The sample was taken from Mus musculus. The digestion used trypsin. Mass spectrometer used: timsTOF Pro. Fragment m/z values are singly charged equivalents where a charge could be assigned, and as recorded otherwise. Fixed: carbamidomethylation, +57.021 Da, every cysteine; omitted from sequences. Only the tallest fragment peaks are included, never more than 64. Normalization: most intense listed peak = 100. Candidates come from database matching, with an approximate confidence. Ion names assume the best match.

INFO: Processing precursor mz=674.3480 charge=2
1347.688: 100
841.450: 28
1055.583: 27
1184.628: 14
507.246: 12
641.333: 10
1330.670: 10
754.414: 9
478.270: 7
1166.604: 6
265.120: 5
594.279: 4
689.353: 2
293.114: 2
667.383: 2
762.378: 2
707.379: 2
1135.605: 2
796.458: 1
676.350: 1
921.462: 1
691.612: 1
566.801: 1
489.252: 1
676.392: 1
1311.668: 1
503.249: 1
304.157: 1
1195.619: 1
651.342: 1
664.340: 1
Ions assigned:
478.270  y4+
641.333  y5+
754.414  y6+
841.450  y7+
1055.583  y8+
1184.628  y9+
293.114  b2+
507.246  b3+
594.279  b4+
689.353  b5-H2O+
265.120  a2+
1347.688  parent+
Interpretation: YEK[hydroxyisobutyryl]SLYSMIK [good]
Formula: C62H98N12O19S; Calculated mass: 1346.6792 Da; Explained intensity: 85%; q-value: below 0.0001; Observed mass: 1346.681 Da; Order not shown by the fragments: S7-K10